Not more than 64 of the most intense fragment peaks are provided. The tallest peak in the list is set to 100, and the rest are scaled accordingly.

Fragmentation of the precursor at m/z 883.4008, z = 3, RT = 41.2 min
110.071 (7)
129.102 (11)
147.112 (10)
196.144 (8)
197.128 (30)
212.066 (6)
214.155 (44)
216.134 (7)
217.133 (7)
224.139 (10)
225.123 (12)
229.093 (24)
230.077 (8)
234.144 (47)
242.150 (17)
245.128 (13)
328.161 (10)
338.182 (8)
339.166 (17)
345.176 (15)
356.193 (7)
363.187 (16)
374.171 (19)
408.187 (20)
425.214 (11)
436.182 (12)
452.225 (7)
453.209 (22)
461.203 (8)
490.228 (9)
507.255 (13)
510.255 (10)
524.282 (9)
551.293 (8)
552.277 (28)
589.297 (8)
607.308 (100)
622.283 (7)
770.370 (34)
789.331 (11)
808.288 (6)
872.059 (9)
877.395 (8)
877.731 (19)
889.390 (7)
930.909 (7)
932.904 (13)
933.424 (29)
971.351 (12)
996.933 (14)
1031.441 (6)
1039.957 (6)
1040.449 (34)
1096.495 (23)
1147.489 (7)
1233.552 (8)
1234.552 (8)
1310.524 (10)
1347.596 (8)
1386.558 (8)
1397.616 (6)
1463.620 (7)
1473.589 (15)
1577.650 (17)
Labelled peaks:
147.11: y1 +K
234.14: y2 +S
363.19: y3 +E
510.26: y4 +F
607.31: y5 +P
770.37: y6 +Y
1096.50: y8 +YY
1233.55: y9 +H
1347.60: y10 +N
1577.65: y12 +N(+0.98)D
789.33: y12^2+
889.39: y14^2+ +SL
932.90: y15^2+ +S
996.93: y17^2+ +GA
1040.45: y18^2+ +S
242.15: b2 +QL
356.19: b3 +N
129.10: y1-18
216.13: y2-18
345.18: y3-18
589.30: y5-18
1031.44: y18-18^2+
224.14: b2-18
225.12: b2-17
338.18: b3-18
339.17: b3-17
452.23: b4-18
453.21: b4-17
551.29: b5-18
552.28: b5-17
1397.62: b14-18
930.91: b17-18^2+
214.16: a2
877.40: p-18^3+
877.73: p-17^3+
217.13: PF-28 internal
229.09: NN internal
230.08: DN internal
245.13: PF internal
328.16: NNV internal
374.17: PFE internal
461.20: PFES internal
110.07: imm. H
1234.55: y9 M+1
Candidate peptides:
1) QLNNVSGASSLN(+0.98)DNHYYYPFESK, tentative
2) QLNNVSGASSLNDN(+0.98)HYYYPFESK, doubtful
The doubt is over which residue is modified.
Neutral mass: 2647.181 Da

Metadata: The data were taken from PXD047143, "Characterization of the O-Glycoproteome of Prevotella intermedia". Species of origin: Prevotella intermedia ATCC 25611 = DSM 20706. Sample details: strain: ATCC 25611. Enzyme used for proteolysis: trypsin. The instrument used was Orbitrap Fusion Lumos.